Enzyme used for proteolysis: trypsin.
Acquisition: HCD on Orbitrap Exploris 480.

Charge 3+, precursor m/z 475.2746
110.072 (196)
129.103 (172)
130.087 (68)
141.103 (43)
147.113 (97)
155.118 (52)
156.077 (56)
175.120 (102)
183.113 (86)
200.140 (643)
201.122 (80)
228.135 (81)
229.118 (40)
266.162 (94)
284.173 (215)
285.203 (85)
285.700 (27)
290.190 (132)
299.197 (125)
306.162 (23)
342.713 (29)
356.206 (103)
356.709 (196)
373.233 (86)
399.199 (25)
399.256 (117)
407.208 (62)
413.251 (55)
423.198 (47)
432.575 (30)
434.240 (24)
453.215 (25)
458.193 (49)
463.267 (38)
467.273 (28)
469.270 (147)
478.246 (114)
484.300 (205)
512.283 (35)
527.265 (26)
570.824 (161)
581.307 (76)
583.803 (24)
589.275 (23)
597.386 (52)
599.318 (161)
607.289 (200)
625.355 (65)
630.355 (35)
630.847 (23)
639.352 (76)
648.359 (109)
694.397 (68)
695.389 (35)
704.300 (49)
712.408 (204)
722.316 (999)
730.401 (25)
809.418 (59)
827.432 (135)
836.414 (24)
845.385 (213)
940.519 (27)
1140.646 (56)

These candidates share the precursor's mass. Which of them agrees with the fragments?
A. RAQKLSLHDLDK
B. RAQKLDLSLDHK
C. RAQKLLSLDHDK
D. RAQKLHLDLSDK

Option B, RAQKLDLSLDHK.

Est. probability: 99%
Matched peaks:
110.072	H immonium
129.103	y1-H2O
130.087	y1-NH3
147.113	y1
183.113	LS-H2O internal
201.122	LS internal
229.118	LD internal
266.162	y2-H2O
284.173	y2
290.190	b5-H2O^2
299.197	b5^2
356.206	b3
356.709	b6^2
399.199	y3
413.251	b7^2
467.273	b4-NH3
469.270	precursor-H2O^3
484.300	b4
512.283	y4
570.824	b10^2
581.307	y5-H2O
597.386	b5
599.318	y5
625.355	y11-H2O^2
630.355	b11-H2O^2
630.847	b11-NH3^2
639.352	b11^2
694.397	b6-H2O
695.389	b6-NH3
712.408	b6
809.418	y7-H2O
827.432	y7
940.519	y8
1140.646	b10
Probable co-eluting peptide: NIDEATMR (2+, m/z 475.23): y1 175.120, b2 228.135, y2 306.162, y3 407.208, y4 478.246, y5 607.289, y6 722.316